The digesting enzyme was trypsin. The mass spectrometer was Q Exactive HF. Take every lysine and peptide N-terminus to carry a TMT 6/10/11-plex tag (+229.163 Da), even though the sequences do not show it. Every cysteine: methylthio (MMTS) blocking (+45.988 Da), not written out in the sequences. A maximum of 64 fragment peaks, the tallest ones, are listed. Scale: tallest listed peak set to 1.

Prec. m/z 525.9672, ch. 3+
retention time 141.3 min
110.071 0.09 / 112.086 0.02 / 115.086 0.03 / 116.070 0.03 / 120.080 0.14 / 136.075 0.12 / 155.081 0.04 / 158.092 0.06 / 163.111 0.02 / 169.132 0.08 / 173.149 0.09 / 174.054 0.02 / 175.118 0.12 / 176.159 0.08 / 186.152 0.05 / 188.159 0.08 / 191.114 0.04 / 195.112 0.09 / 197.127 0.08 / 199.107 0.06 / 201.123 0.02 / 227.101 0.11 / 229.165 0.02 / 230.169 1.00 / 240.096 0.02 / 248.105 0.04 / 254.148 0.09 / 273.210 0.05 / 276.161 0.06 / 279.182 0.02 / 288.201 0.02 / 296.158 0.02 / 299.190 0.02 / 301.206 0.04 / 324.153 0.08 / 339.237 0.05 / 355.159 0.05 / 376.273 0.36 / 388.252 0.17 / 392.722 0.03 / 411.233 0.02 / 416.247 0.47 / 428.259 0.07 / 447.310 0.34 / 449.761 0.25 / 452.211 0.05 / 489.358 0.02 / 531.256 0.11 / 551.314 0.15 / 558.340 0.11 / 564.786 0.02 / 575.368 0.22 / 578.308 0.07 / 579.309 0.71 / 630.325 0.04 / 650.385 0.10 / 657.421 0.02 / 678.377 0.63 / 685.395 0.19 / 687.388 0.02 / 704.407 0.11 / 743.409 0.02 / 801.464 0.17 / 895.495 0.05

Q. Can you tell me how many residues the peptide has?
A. The peptide has 9 residues.

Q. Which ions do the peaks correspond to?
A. Y immonium (136.075), internal-VP-CO (169.132), internal-PP (195.112), internal-VP (197.127), internal-PE-CO (199.107), internal-PE (227.101), intact tag (230.169), internal-PPE (324.153), internal-PEQ (355.159), y1+ (376.273), a1+ (388.252), y5-NH3++ (392.722), b1+ (416.247), y2+ (447.310), y6++ (449.761), internal-PPEQ (452.211), a2+ (551.314), y3-NH3+ (558.340), y3+ (575.368), b2+ (579.309), a3+ (650.385), b3+ (678.377), y4-NH3+ (687.388), y4+ (704.407), y5+ (801.464)

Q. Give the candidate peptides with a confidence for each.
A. WYVPPEQAK (prob. 99%)

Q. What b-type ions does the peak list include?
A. b1, b2 and b3.

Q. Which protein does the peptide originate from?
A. Arf-GAP domain and FG repeat-containing protein 1 (Agfg1, Q8K2K6, Mus musculus), residues 126 to 134; it is shared, with other genes numbering 2.

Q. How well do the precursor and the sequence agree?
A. The computed m/z is 525.9694; the error is therefore -4.1 ppm.

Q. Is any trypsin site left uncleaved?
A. No, none.